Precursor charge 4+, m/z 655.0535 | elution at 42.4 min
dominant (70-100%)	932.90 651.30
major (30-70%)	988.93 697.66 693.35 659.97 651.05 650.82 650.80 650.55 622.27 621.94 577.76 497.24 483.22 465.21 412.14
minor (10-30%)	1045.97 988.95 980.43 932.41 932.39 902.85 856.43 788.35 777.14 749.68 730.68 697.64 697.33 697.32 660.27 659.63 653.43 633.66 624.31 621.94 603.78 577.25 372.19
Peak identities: p-NH3++++ iso2 at 651.30 | y16+++ iso1 at 622.27 | p-NH3++++ iso1 at 651.05 | p-H2O++++ at 650.55 | b5-NH3 at 412.14 | p-NH3++++ at 650.80 | y6 at 693.35 | y17+++ iso1 at 659.97 | y16+++ at 621.94 | y9++ iso1 at 577.76 | y8++ at 497.24 | y9++ at 577.25 | y16++ at 932.39 | y17+++ at 659.63 | y7 at 856.43 | y17++ at 988.95 | b7-NH3 at 624.31 | y18+++ at 697.32 | y13++ at 788.35 | y17-NH3++ at 980.43
Rank 1: QGADGVIIGAC[Carbamidomethyl]HLGDC[Carbamidomethyl]HYVEGNFK [90%]
PTMs: carbamidomethylation on C11 and carbamidomethylation on C16; Precursor error: -0.0 ppm; Intensity explained: 58%; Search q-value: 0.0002; Protein match: F420-non-reducing hydrogenase vhc iron-sulfur subunit D (NEF87_002029, A0ABY6HQH3); Protein's organism: Candidatus Lokiarchaeum; Precursor neutral mass: 2616.185 Da

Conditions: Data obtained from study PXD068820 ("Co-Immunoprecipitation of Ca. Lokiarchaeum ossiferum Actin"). Organism: Candidatus Lokiarchaeum ossiferum. Conditions of this sample: material: formaldehyde-crosslinked cell lysate; treatment: IgG beads (control); extract: immunoprecipitation, on-bead digest. Peptides were produced with trypsin as the protease. The instrument was timsTOF HT.